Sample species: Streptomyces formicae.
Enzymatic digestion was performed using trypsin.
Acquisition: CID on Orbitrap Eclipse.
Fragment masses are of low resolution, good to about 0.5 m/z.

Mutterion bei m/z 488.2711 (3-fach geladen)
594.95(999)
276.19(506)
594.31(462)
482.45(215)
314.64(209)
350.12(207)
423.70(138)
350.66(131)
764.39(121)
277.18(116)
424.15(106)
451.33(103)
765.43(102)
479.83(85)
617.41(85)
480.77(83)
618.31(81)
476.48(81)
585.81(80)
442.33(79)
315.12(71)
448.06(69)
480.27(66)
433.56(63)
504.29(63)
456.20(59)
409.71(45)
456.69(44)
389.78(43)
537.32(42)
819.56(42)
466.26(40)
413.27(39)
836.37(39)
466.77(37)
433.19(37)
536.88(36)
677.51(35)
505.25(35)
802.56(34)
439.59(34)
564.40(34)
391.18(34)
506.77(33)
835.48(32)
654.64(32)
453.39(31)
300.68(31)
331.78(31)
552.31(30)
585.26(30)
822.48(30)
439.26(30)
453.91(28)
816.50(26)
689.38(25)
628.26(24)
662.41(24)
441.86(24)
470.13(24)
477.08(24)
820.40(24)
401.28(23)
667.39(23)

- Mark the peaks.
  276.19 (y2+) | 391.18 (y3+) | 504.29 (y4+) | 617.41 (y5+) | 764.39 (y6+) | 835.48 (y7+) | 628.26 (b3+) | 314.64 (b3++) | 350.12 (b4++) | 423.70 (b5++) | 594.31 (b8++) | 482.45 (p-H2O+++)

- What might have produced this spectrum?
  (tmtpro)-ADHAFLLDTR (secure, 98%)

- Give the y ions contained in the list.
  y2, y3, y4, y5, y6 and y7.

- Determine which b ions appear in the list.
  b3, b4, b5 and b8.

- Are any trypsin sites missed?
  Count: 0.